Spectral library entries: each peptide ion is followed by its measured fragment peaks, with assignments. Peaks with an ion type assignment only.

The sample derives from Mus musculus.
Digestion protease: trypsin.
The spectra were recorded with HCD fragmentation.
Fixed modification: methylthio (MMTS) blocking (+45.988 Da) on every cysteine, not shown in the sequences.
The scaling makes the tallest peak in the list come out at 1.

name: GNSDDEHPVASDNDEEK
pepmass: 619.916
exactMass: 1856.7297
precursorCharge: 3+
moz: [129.1021, 130.0860, 147.1127, 155.0450, 172.0718, 242.0769, 258.1450, 267.1087, 276.1548, 382.1341, 387.1875, 552.2454, 634.2675, 685.2962, 742.8107, 749.2946, 800.3231, 834.8344, 836.3279, 843.8399, 907.3640, 1006.4254, 1103.4855]
rel: [0.05, 0.05, 0.07, 0.31, 0.45, 0.06, 0.08, 0.20, 0.15, 0.17, 0.05, 0.25, 0.08, 0.05, 0.28, 0.07, 0.22, 0.07, 0.28, 0.78, 0.46, 0.07, 1.00]
label: ["y1-H2O", "y1-NH3", "y1", "b2-NH3", "b2", "b3-NH3", "y2-H2O", "int EH", "y2", "int DEH", "y3-H2O", "y10²⁺", "y5", "y12²⁺", "y13²⁺", "y6", "y14²⁺", "y15-H2O²⁺", "y7", "y15²⁺", "y8", "y9", "y10"]
Reliability: 99%